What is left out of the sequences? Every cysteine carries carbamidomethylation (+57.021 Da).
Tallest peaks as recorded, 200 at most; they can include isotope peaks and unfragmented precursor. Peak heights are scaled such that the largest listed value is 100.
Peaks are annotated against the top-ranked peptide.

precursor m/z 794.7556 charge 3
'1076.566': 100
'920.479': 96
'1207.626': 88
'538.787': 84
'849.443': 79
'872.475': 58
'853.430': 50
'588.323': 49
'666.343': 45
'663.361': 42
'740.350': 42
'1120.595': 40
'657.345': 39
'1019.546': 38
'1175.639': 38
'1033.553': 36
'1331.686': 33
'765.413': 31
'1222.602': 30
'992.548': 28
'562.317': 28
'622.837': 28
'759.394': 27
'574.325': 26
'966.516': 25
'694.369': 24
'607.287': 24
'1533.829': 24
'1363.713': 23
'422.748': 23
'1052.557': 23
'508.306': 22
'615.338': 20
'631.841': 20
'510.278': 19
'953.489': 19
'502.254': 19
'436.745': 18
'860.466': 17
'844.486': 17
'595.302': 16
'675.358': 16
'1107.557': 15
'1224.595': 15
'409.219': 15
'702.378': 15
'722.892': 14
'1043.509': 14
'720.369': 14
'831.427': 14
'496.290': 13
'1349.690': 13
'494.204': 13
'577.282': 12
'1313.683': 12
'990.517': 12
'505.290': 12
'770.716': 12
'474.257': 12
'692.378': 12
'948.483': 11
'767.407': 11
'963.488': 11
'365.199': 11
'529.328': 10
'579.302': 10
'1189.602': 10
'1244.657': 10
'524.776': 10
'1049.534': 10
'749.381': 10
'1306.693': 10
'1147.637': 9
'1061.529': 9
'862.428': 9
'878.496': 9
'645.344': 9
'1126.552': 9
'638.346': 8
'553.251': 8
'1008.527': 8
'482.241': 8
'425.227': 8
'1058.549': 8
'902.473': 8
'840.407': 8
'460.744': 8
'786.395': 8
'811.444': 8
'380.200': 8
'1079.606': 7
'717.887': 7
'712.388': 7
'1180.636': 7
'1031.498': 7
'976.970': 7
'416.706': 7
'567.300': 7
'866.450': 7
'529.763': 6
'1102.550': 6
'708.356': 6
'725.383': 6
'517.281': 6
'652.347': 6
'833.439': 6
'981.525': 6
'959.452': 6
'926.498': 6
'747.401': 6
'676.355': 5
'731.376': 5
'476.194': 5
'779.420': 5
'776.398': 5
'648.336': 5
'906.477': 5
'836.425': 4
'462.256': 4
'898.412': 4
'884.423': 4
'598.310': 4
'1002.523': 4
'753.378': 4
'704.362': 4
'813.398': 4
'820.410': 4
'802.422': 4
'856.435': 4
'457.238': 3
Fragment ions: 365.199 -> b3+, 380.200 -> b7++, 409.219 -> int(TGHL), 425.227 -> y7++, 436.745 -> b8++, 460.744 -> y8++, 474.257 -> a4+, 502.254 -> b4+, 505.290 -> y4+, 510.278 -> b9++, 517.281 -> y9++, 538.787 -> b10++, 562.317 -> y5+, 588.323 -> b11++, 595.302 -> y11-H2O++, 598.310 -> b5-NH3+, 615.338 -> b5+, 622.837 -> b12-H2O++, 631.841 -> b12++, 645.344 -> y6-H2O+, 663.361 -> y6+, 666.343 -> b13-H2O++, 675.358 -> b13++, 702.378 -> b6+, 722.892 -> b14-H2O++, 759.394 -> b7+, 767.407 -> b15++, 831.427 -> y7-H2O+, 844.486 -> a8+, 849.443 -> y7+, 860.466 -> b16++, 872.475 -> b8+, 902.473 -> y8-H2O+, 920.479 -> y8+, 1002.523 -> b9-NH3+, 1019.546 -> b9+, 1033.553 -> y9+, 1058.549 -> b10-H2O+, 1076.566 -> b10+, 1120.595 -> y10+, 1147.637 -> a11+, 1175.639 -> b11+, 1189.602 -> y11-H2O+, 1207.626 -> y11+, 1244.657 -> b12-H2O+, 1306.693 -> y12+, 1331.686 -> b13-H2O+, 1349.690 -> b13+, 1363.713 -> y13+, 1533.829 -> b15+
Best hit: LNHHLSGLFGVSSLAWTGHLVH (0.99)
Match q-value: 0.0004

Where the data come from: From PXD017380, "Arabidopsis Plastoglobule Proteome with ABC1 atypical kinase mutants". The sample derives from Arabidopsis thaliana. Protease for the digest: trypsin. Recorded on Q Exactive.